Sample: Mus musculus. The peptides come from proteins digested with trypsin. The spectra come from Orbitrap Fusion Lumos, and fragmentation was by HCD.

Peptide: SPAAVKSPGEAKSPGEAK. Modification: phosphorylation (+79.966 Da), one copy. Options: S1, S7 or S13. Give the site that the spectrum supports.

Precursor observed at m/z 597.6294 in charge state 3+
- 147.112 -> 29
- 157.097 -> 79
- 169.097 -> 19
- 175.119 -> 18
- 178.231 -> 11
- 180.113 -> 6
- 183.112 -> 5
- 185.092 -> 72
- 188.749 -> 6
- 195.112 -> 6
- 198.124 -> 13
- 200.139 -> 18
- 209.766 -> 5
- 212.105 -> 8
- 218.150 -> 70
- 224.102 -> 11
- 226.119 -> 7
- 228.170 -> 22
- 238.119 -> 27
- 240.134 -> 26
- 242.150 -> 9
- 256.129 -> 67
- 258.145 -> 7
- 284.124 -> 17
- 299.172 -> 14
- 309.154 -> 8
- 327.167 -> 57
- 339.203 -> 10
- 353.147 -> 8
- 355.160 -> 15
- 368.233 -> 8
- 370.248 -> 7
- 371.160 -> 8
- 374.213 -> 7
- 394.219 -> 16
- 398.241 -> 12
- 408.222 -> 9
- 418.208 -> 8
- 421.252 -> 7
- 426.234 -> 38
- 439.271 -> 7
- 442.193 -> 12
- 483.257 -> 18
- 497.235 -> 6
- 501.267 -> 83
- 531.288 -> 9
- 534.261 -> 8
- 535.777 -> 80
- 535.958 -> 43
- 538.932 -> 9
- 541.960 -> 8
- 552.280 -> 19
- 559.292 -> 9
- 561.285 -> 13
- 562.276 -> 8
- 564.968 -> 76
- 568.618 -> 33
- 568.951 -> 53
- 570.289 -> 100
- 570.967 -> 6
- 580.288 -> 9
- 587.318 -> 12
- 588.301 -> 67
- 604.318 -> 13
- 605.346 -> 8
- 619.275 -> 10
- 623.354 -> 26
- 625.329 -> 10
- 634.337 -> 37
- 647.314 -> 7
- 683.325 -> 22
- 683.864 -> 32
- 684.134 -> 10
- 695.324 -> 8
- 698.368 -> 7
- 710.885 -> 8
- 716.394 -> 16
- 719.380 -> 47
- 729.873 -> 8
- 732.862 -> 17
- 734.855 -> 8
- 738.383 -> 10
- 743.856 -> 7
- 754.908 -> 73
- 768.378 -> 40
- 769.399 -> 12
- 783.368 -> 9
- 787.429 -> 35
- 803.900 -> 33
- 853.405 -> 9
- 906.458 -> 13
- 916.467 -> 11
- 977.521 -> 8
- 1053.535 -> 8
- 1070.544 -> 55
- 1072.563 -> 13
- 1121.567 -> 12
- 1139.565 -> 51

Judged by b2 at 185.092, b3 at 256.129 and b4 at 327.167, the fit is to S7 and not to S1. S7 fits y11^2 at 535.777, y6 at 588.301 and y11 at 1070.544; the alternative, S13, fails to. S7 is the modified position, so the peptide reads SPAAVKS(ph)PGEAKSPGEAK.

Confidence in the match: confident, 99%
Fragment matches: 570.289 y6-H2O, 501.267 y5, 535.777 y11^2, 157.097 a2, 564.968 p-H3PO4^3, 754.908 y16-H3PO4^2, 185.092 b2, 218.150 y2, 588.301 y6, 256.129 b3, 327.167 b4, 1070.544 y11, 568.951 y17^3+i, 1139.565 y12-H3PO4, 768.378 y15^2, 426.234 b5, 634.337 y13-H3PO4^2, 787.429 y8, 803.900 y16^2, 568.618 y17^3, 683.864 y14-H3PO4^2, 147.112 y1, 238.119 b3-H2O, 623.354 b7-H3PO4, 240.134 internal PAA, 683.325 y13^2, 228.170 internal VK, 169.097 internal PA, 200.139 y2-H2O, 483.257 y5-H2O, 284.124 internal PGE, 732.862 y14^2, 394.219 y8^2, 716.394 y7, 355.160 internal PGEA, 299.172 a4, 906.458 b10-H3PO4, 398.241 a5, 916.467 y9, 738.383 b16-H3PO4^2, 619.275 y12^2, 339.203 internal PAAV, 408.222 b5-H2O, 242.150 internal AAV, 309.154 b4-H2O